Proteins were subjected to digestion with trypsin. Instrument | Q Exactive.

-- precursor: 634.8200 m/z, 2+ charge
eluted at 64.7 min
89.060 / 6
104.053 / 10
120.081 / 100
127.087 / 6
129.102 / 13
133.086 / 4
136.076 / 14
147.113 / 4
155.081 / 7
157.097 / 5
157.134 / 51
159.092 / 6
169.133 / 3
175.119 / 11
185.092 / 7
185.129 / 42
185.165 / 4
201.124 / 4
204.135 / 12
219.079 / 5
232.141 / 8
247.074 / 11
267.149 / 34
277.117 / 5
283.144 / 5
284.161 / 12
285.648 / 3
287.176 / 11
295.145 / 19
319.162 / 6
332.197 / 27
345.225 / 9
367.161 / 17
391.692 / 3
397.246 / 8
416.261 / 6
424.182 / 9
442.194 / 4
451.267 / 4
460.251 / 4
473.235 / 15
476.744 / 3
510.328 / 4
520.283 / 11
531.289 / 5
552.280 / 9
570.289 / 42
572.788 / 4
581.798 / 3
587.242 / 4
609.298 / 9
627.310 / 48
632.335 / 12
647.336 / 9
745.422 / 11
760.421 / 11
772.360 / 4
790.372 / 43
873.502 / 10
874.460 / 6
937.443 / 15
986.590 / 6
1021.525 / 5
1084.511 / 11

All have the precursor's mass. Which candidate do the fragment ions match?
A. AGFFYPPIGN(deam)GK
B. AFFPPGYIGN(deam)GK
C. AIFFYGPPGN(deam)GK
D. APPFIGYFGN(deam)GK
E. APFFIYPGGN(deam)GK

Select C (AIFFYGPPGN(deam)GK). Ion matches (b and y): 3 for A, 3 for B, 12 for C, 3 for D and 3 for E.

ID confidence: 98%
Labelled peaks: 120.081 F immonium, 127.087 internal GP-28, 129.102 y1-18, 136.076 Y immonium, 147.113 y1, 155.081 internal GP, 157.134 a2, 185.129 b2, 204.135 y2, 267.149 internal FF-28, 285.648 y6(2+), 295.145 internal FF, 319.162 y3, 332.197 b3, 367.161 internal PPGN(deam), 424.182 internal PPGN(deam)G, 473.235 y5, 570.289 y6, 627.310 y7, 790.372 y8, 937.443 y9, 1084.511 y10